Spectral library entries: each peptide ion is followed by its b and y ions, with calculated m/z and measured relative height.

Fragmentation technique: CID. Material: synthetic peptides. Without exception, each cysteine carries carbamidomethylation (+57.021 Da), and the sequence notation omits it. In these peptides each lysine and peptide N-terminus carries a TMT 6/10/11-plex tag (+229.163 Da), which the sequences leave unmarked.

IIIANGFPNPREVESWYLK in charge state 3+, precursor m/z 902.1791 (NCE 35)
    343.254  24 "b(1)"
    376.276  17 "y(1)"
    456.338  24 "b(2)"
    489.360  11 "y(2)"
    569.422  19 "b(3)"
    577.326  1 "y(7)^2"
    640.460  12 "b(4)"
    641.848  5 "y(8)^2"
    652.423  14 "y(3)"
    711.925  5 "b(11)^2"
    719.898  1 "y(9)^2"
    754.502  9 "b(5)"
    768.425  24 "y(10)^2"
    776.446  5 "b(12)^2"
    811.524  14 "b(6)"
    825.980  6 "b(13)^2"
    838.502  13 "y(4)"
    873.972  20 "y(12)^2"
    890.501  21 "b(14)^2"
    925.534  21 "y(5)"
    934.017  7 "b(15)^2"
    947.507  8 "y(13)^2"
    958.592  25 "b(7)"
    976.017  20 "y(14)^2"
    1027.057  6 "b(16)^2"
    1033.039  29 "y(15)^2"
    1054.577  7 "y(6)"
    1055.645  5 "b(8)"
    1068.557  63 "y(16)^2"
    1108.589  19 "b(17)^2"
    1125.099  69 "y(17)^2"
    1153.646  6 "y(7)"
    1165.131  17 "b(18)^2"
    1169.688  7 "b(9)"
    1181.641  100 "y(18)^2"
    1266.741  14 "b(10)"
    1282.688  4 "y(8)"
    1535.842  2 "y(10)"
    1649.885  2 "y(11)"
    1650.953  1 "b(13)"
    1746.938  3 "y(12)"

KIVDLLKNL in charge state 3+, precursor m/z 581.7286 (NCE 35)
    294.218  9 "b(1)^2"
    350.760  15 "b(2)^2"
    400.294  17 "b(3)^2"
    457.807  100 "b(4)^2"
    472.803  1 "y(6)^2"
    514.349  17 "b(5)^2"
    570.891  15 "b(6)^2"
    587.428  2 "b(1)"
    603.403  14 "y(3)"
    700.512  2 "b(2)"
    716.487  12 "y(4)"
    749.520  5 "b(7)^2"
    799.581  2 "b(3)"
    806.542  1 "b(8)^2"
    829.571  38 "y(5)"
    914.608  4 "b(4)"
    944.598  11 "y(6)"
    1027.692  1 "b(5)"
    1043.666  4 "y(7)"
    1140.776  2 "b(6)"
    1156.750  2 "y(8)"

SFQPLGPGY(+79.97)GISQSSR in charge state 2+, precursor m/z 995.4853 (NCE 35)
    317.202  8 "b(1)"
    349.183  3 "y(3)"
    464.271  21 "b(2)"
    477.242  4 "y(4)"
    564.274  27 "y(5)"
    566.245  2 "y(10)^2"
    592.329  97 "b(3)"
    677.358  2 "y(6)"
    689.382  8 "b(4)"
    699.824  4 "y(13)^2"
    734.379  12 "y(7)"
    802.466  54 "b(5)"
    859.488  39 "b(6)"
    956.540  4 "b(7)"
    977.409  40 "y(8)"
    1013.562  2 "b(8)"
    1034.430  13 "y(9)"
    1131.483  35 "y(10)"
    1188.505  51 "y(11)"
    1256.591  6 "b(9)"
    1301.589  13 "y(12)"
    1313.613  2 "b(10)"
    1398.641  100 "y(13)"
    1426.697  10 "b(11)"
    1641.788  4 "b(13)"
    1673.768  5 "y(15)"
    1815.852  2 "b(15)"

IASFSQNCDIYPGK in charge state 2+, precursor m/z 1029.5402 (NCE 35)
    343.254  8 "b(1)"
    376.276  12 "y(1)"
    414.291  10 "b(2)"
    433.297  5 "y(2)"
    501.323  10 "b(3)"
    530.350  100 "y(3)"
    648.392  11 "b(4)"
    693.413  46 "y(4)"
    735.424  8 "b(5)"
    806.497  43 "y(5)"
    863.482  10 "b(6)"
    921.524  8 "y(6)"
    977.525  11 "b(7)"
    1081.555  9 "y(7)"
    1137.556  6 "b(8)"
    1195.598  11 "y(8)"
    1252.583  61 "b(9)"
    1323.656  3 "y(9)"
    1365.667  36 "b(10)"
    1410.688  14 "y(10)"
    1528.730  65 "b(11)"
    1557.757  5 "y(11)"
    1644.789  8 "y(12)"
    1682.805  2 "b(13)"
    1715.826  10 "y(13)"

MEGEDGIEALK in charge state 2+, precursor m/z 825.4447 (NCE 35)
    361.211  9 "b(1)"
    376.276  23 "y(1)"
    489.360  12 "y(2)"
    490.253  23 "b(2)"
    547.275  4 "b(3)"
    560.397  29 "y(3)"
    676.317  15 "b(4)"
    689.440  17 "y(4)"
    791.344  100 "b(5)"
    802.524  5 "y(5)"
    848.366  7 "b(6)"
    859.545  90 "y(6)"
    961.450  12 "b(7)"
    974.572  12 "y(7)"
    1090.492  21 "b(8)"
    1103.615  2 "y(8)"
    1160.636  20 "y(9)"
    1161.530  24 "b(9)"
    1274.614  14 "b(10)"
    1289.679  9 "y(10)"